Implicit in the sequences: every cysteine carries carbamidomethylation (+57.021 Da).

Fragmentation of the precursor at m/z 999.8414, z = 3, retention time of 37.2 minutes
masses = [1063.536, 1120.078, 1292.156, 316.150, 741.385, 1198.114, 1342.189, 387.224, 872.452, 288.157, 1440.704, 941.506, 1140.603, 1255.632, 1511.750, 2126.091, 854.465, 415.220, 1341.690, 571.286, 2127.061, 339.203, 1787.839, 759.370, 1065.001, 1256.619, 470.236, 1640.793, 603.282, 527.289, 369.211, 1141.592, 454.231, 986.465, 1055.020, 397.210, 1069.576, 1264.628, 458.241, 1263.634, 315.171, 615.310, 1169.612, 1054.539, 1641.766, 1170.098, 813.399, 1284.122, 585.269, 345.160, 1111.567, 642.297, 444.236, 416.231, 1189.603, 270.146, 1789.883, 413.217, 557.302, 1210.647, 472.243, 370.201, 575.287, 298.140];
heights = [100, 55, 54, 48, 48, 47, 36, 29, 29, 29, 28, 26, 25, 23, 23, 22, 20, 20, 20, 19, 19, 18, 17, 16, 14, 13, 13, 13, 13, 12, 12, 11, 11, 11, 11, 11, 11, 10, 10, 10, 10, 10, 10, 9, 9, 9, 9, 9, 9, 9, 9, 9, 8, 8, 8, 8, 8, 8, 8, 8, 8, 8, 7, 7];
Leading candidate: SN[+0.9840]LVGMGVLPLQFEAGQDAQSLGLTGHEK - 0.98
PTMs: deamidation on N2
Monoisotopic mass: 2996.4913 Da
Precursor error: +3.7 ppm
Backbone bonds with an ion: 20 of 28
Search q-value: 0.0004
Protein: Aconitate hydratase (acnA, Q1DCK3)
Protein positions: 821-849
Species: Myxococcus xanthus
Precursor neutral mass: 2996.502 Da
Matched peaks:
| m/z | ion |
|---|---|
| 288.16 | a3 |
| 298.14 | b3-H2O |
| 316.15 | b3 |
| 339.20 | internal PLQ |
| 345.16 | internal VGMG |
| 387.22 | a4 |
| 397.21 | b4-H2O |
| 413.22 | y3 |
| 415.22 | b4 |
| 454.23 | b5-H2O |
| 470.24 | y4 |
| 472.24 | b5 |
| 571.29 | y5 |
| 575.29 | a6 |
| 585.27 | b6-H2O |
| 603.28 | b6 |
| 642.30 | b7-H2O |
| 741.39 | y7 |
| 759.37 | b8 |
| 854.47 | y8 |
| 872.45 | b9 |
| 941.51 | y9 |
| 1054.54 | y20-H2O^2 |
| 1055.02 | y20-NH3^2 |
| 1063.54 | y20^2 |
| 1069.58 | y10 |
| 1111.57 | y21-NH3^2 |
| 1120.08 | y21^2 |
| 1140.60 | y11 |
| 1169.61 | y22^2 |
| 1189.60 | y23-NH3^2 |
| 1198.11 | y23^2 |
| 1210.65 | b12 |
| 1255.63 | y12 |
| 1263.63 | y24^2 |
| 1292.16 | y25^2 |
| 1341.69 | y26^2 |
| 1342.19 | y26^2 iso1 |
| 1440.70 | y14 |
| 1511.75 | y15 |
| 1640.79 | y16 |
| 1787.84 | y17 |
| 2126.09 | y20 |

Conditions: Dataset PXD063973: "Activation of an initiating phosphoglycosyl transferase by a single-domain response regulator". Derived from Myxococcus xanthus DK 1622. Sample details: strain: DK1622 background; material: cells. Protease: trypsin. MS/MS on Orbitrap Exploris 480, fragmentation by HCD.